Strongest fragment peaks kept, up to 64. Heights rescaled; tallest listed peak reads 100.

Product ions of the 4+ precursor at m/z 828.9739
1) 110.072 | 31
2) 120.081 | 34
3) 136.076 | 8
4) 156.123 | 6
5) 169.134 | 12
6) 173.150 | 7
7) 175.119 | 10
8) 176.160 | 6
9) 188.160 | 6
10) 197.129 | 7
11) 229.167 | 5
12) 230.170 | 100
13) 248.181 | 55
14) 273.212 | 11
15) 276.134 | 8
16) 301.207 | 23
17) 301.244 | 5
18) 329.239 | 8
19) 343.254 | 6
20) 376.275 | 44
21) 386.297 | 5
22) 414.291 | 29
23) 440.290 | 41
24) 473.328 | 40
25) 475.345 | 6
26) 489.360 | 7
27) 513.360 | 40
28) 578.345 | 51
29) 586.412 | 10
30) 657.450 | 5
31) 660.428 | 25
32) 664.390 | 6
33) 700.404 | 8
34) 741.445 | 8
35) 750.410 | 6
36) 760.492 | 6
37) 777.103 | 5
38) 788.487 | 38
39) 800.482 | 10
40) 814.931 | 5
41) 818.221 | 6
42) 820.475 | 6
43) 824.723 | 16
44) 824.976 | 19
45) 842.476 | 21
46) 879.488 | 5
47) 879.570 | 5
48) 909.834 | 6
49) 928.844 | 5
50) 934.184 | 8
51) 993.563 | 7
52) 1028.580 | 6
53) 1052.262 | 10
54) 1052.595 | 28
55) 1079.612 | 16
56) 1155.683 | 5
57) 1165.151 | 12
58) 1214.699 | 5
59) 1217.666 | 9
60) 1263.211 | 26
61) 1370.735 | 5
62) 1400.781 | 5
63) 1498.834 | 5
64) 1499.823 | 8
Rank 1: [TMT6plex]-ALVFQPVTELK[TMT6plex]EQTDFEHRIPK[TMT6plex]
ID confidence: very strong, 99%
Alternative assignments: none
Intensity explained: 76%; Measured neutral mass: 3311.866 Da; Residues the ladder does not order: P6-V7, T8-E9, Q13-D15, F16-E17, H18-R19
What each peak is: 230.170 -> cleaved tag, 578.345 -> y7 2+, 376.275 -> y1, 440.290 -> y5 2+, 473.328 -> y2, 513.360 -> b3, 788.487 -> b5, 120.081 -> imm. F, 110.072 -> imm. H, 414.291 -> b2, 1263.211 -> y17 2+, 660.428 -> b4, 301.207 -> b1, 842.476 -> y17 3+, 824.976 -> precursor-NH3 4+ isotope, 1079.612 -> b15 2+, 824.723 -> precursor-NH3 4+, 1165.151 -> y15 2+, 169.134 -> int PV-CO, 273.212 -> a1, 586.412 -> y3, 1217.666 -> b17 2+, 934.184 -> y19 3+, 700.404 -> y13 3+, 276.134 -> int FQ, 1499.823 -> y10, 993.563 -> y12 2+, 197.129 -> int PV, 750.410 -> y10 2+, 760.492 -> a5, 909.834 -> b19 3+, 1214.699 -> b9, 1155.683 -> y7, 386.297 -> a2, 1400.781 -> y19 2+, 777.103 -> y15 3+, 814.931 -> y11 2+, 879.570 -> y5

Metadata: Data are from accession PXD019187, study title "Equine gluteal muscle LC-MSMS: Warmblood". The sample was taken from Equus caballus. Recorded for this sample: strain: Warmblood; material: gluteus medius muscle; mixed groups: myofibrillar myopathy and control horses in one TMT10 set; extract: RIPA buffer protein extract, tryptic peptides. Enzyme: trypsin. Data were collected on Q Exactive HF.